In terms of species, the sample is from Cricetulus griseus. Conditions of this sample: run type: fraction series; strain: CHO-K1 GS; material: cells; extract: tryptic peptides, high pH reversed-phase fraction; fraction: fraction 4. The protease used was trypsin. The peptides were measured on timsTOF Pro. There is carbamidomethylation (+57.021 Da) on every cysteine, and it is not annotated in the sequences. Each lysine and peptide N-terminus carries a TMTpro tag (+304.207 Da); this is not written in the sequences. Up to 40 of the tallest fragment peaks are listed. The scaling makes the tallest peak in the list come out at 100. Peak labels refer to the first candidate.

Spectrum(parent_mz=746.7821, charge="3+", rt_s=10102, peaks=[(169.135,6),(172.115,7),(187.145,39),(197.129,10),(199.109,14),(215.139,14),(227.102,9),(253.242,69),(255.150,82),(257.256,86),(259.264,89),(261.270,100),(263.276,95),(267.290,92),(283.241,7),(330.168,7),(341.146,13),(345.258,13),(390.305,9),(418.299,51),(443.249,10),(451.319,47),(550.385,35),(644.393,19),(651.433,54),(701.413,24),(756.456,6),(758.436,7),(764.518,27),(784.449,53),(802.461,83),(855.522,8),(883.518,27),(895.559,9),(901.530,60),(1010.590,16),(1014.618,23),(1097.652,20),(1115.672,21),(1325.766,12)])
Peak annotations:
* 451.319 = y1
* 550.385 = y2
* 651.433 = y3
* 764.518 = y4
* 895.559 = y5
* 1010.590 = y6
* 418.299 = b1
* 644.393 = b3
* 701.413 = b4
* 802.461 = b5
* 901.530 = b6
* 1014.618 = b7
* 1115.672 = b8
* 784.449 = b5-H2O
* 883.518 = b6-H2O
* 1097.652 = b8-H2O
* 1325.766 = b10-H2O
* 390.305 = a1
* 187.145 = internal LT-CO
* 197.129 = internal LT-H2O
* 199.109 = internal PE-CO
* 215.139 = internal LT
* 227.102 = internal PE
* 330.168 = internal TLD
* 443.249 = internal LTLD
Likeliest peptide: IPEGTVLTLDMLTVK
Assignment confidence: 99%
Chemical formula: C89[13C]14H178N18[15N]4O29S
Calculated monoisotopic mass: 2237.3202 Da
Share of listed intensity explained: 51%
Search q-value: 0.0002
Observed mass: 2237.324 Da
Residues the ladder does not order: P2-E3